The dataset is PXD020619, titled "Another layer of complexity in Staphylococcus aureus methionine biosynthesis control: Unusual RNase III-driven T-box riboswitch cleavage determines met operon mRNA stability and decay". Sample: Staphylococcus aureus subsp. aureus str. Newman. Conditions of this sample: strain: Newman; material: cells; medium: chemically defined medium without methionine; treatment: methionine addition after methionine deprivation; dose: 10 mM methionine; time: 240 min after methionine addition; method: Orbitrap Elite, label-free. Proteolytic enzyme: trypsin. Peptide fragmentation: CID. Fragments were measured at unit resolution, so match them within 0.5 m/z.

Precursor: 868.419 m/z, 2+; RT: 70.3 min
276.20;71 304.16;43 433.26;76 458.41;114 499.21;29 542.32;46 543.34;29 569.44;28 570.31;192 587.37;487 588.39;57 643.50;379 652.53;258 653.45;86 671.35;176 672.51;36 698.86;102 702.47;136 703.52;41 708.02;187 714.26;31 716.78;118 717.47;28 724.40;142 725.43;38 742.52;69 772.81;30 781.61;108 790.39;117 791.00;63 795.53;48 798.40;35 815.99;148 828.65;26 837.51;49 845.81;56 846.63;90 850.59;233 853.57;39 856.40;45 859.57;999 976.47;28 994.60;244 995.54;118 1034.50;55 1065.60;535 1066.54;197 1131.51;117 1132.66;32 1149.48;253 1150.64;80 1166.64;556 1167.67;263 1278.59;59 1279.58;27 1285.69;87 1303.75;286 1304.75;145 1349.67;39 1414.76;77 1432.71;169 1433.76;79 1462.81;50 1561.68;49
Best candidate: [Carbamidomethyl]-VFEHTAEYDEAIVR
Reliability: 85%
Other possibilities: none of these (prob. 15%)
Modified residues: carbamidomethylation on the N-terminus | Theoretical neutral mass: 1734.8213 Da | Bond coverage: 12 of 13 | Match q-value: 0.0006 | Protein: Bifunctional purine biosynthesis protein PurH (purH, A6QFT1) | Protein positions: 173-186 | Taxon: Staphylococcus aureus | Observed mass: 1734.823 Da
Fragment matches: y4 at 458.41, y5 at 587.37, y6 at 702.47, y8 at 994.60, y9 at 1065.60, y10 at 1166.64, y11 at 1303.75, y11++ at 652.53, y12 at 1432.71, y12++ at 716.78, y13++ at 790.39, b2 at 304.16, b3 at 433.26, b4 at 570.31, b5 at 671.35, b6 at 742.52, b8 at 1034.50, b9 at 1149.48, b10 at 1278.59, b11 at 1349.67, b12 at 1462.81, b13 at 1561.68, y5-H2O at 569.44, y8-H2O at 976.47, y11-H2O at 1285.69, y12-H2O at 1414.76, y12-H2O++ at 708.02, b6-H2O at 724.40, b7-H2O at 853.57, b9-H2O at 1131.51, a2 at 276.20, a4 at 542.32, y11-H2O++ or a5 at 643.50, b13++ or y13-H2O++ at 781.61, parent-H2O++ at 859.57, y5 M+1 at 588.39, b5 M+1 at 672.51, y6 M+1 at 703.52, y8 M+1 at 995.54, y9 M+1 at 1066.54, b9-H2O M+1 at 1132.66, b9 M+1 at 1150.64, y10 M+1 at 1167.67, b10 M+1 at 1279.58, y11 M+1 at 1304.75, y12 M+1 at 1433.76